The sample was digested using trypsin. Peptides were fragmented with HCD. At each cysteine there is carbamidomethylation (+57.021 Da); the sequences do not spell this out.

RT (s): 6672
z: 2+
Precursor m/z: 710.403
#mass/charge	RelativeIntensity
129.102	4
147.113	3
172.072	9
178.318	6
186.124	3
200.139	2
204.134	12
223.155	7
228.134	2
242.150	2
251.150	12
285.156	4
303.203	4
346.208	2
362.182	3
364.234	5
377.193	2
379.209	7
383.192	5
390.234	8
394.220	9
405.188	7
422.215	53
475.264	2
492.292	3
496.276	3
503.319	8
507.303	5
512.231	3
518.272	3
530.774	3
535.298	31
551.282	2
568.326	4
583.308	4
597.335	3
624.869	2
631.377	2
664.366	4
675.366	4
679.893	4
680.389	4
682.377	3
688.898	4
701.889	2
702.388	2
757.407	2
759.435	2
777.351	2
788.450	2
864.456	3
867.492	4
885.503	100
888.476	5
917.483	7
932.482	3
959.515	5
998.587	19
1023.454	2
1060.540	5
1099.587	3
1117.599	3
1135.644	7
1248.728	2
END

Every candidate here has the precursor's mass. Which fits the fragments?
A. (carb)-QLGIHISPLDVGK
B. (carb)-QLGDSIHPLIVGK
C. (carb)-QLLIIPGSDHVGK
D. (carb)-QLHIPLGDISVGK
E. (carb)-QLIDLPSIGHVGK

Answer D: (carb)-QLHIPLGDISVGK. Matched b and y ion counts: 10 for A, 10 for B, 10 for C, 19 for D and 10 for E.

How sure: probable
What each peak is: 129.10 y_1-H2O+; 147.11 y_1+; 172.07 b_1+; 186.12 y_2-H2O+; 204.13 y_2+; 223.16 internal LH-CO; 251.15 internal LH; 285.16 b_2+; 303.20 y_3+; 364.23 internal LHI; 383.19 internal PLGD; 390.23 y_4+; 394.22 a_3+; 405.19 b_3-NH3+; 422.22 b_3+; 496.28 internal PLGDI; 503.32 y_5+; 507.30 a_4+; 518.27 b_4-NH3+; 535.30 b_4+; 568.33 y_11++; 583.31 internal PLGDIS; 624.87 y_12++; 675.37 y_7+; 701.89 precursor-NH3++; 702.39 precursor-NH3++ iso1; 788.45 y_8+; 867.49 y_9-H2O+; 885.50 y_9+; 917.48 b_8+; 998.59 y_10+; 1099.59 b_10-H2O+; 1117.60 b_10+; 1135.64 y_11+; 1248.73 y_12+